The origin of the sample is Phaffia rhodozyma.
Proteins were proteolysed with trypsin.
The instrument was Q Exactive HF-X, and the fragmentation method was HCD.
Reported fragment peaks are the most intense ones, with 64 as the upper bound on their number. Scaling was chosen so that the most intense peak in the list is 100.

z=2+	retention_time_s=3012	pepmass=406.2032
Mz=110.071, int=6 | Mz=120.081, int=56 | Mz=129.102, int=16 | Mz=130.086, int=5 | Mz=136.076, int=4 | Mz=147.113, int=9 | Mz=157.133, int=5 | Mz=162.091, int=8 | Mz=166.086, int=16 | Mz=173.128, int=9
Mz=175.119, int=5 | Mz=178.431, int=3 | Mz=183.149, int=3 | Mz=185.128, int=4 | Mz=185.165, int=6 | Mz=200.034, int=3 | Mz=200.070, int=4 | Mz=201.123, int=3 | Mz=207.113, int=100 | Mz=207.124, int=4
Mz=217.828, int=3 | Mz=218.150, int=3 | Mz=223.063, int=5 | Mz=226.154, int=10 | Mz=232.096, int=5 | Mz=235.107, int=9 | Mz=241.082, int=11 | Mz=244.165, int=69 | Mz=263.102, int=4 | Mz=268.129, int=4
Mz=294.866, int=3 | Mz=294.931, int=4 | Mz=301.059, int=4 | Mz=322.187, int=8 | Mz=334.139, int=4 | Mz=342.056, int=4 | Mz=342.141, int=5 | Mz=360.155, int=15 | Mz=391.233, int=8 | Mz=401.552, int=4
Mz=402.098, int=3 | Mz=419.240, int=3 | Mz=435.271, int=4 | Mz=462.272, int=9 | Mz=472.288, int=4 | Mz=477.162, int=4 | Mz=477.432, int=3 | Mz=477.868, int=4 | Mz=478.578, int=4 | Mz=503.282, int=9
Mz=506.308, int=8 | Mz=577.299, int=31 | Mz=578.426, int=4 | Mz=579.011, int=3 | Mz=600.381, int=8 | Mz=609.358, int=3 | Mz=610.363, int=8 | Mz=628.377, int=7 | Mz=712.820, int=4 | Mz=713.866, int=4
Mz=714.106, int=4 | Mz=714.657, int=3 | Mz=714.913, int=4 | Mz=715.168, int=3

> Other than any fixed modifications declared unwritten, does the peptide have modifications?
Negative.

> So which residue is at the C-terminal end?
Lysine (K)

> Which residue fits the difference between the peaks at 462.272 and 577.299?
gap=115.027; residue=aspartate (D); residue mass=115.027

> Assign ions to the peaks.
mz,ion
207.11,a2
244.17,y2
120.08,immonium F
577.30,y5
129.10,y1-H2O
226.15,y2-H2O
235.11,b2
462.27,y4
147.11,y1
391.23,y3
130.09,y1-NH3
263.10,int(FD)
334.14,int(FDA)

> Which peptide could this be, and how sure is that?
#1 SFDAFPK (prob. 99%)

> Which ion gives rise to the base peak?
m/z 207.113 is due to a2, that is, the first 2 residues (SF), charge 1+, minus CO.

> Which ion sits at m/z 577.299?
You are looking at y5 at m/z 577.299, which corresponds to the last 5 residues (DAFPK), charge 1+.

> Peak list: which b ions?
b2.